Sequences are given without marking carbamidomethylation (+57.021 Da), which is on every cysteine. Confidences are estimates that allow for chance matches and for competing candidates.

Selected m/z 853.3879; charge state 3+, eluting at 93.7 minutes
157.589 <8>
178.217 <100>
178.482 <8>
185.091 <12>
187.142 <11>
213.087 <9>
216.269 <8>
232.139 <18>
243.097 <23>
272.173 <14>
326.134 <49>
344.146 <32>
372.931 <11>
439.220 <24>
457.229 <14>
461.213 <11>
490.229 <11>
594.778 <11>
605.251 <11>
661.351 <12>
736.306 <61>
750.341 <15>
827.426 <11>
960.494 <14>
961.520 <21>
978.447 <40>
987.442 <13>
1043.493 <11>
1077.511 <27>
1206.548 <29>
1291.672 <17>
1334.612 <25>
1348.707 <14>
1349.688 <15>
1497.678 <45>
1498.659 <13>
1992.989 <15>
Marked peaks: 232.139 is y2 +GR, 461.213 is y4 +ND, 736.306 is y7 +GSM, 978.447 is y8 +K(+114.04), 1077.511 is y9 +V, 1206.548 is y10 +E, 1334.612 is y11 +Q, 1497.678 is y12 +Y, 243.097 is b2 +(+42.01)-AE, 344.146 is b3 +T, 457.229 is b4 +L, 594.778 is y10-H2O 2+, 326.134 is b3-H2O, 439.220 is b4-H2O
Top hit: (+42.01)-AETLEFNDVYQEVK(+114.04)GSMNDGR
Est. probability: 99%
Share of listed intensity explained: 52%
Bond coverage: 11 of 20
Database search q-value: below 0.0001
Protein match: FACT complex subunit SSRP1 (SSRP1, Q08945)
Protein positions: 2-22
Organism: Homo sapiens
Measured neutral mass: 2557.142 Da

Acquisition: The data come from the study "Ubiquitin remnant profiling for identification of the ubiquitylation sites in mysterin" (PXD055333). Organism: Homo sapiens. Experimental condition: strain: HEK293T; material: cells; genotype: mysterin RZ finger mutant (H4509A) overexpression; extract: K-ε-GG ubiquitin remnant peptide enrichment. The digestion used trypsin. The spectra come from Orbitrap Fusion Lumos, and fragmentation was by HCD.